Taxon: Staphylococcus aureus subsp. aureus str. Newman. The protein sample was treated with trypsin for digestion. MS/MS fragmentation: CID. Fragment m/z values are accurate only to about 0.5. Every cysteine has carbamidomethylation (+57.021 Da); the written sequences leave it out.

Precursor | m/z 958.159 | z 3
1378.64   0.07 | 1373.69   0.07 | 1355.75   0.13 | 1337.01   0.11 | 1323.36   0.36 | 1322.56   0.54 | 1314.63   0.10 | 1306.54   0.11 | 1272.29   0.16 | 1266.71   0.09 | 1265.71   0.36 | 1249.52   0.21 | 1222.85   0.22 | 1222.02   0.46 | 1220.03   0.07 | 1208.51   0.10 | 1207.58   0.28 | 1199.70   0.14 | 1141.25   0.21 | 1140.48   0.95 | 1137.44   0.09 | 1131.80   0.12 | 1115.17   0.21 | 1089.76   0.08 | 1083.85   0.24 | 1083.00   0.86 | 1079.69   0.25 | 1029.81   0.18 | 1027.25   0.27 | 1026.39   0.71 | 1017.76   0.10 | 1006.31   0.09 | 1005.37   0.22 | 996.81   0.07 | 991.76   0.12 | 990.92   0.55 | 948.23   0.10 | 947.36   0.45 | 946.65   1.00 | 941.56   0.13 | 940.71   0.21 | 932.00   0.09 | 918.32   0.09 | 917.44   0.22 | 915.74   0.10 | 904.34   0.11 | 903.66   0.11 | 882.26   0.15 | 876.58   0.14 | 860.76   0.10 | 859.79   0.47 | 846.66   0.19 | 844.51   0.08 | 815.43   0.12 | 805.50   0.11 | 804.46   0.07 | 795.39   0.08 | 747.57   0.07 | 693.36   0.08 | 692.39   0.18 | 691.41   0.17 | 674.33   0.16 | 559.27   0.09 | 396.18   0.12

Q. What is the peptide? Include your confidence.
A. QTNSYDLAFDELEKEKDFLQVIVK (firm)

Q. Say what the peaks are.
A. 846.66 (y7), 1089.76 (y9), 795.39 (y13++), 859.79 (y14++), 917.44 (y15++), 990.92 (y16++), 1026.39 (y17++), 1083.00 (y18++), 1140.48 (y19++), 1222.02 (y20++), 1322.56 (y22++), 915.74 (y23+++), 1314.63 (b22++), 804.46 (b7-H2O), 1137.44 (b10-H2O), 947.36 (b16-H2O++)

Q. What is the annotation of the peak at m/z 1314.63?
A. What appears at m/z 1314.63 is b22++, namely the first 22 residues (QTNSYDLAFDELEKEKDFLQVI), charge 2+.

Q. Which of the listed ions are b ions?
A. b22.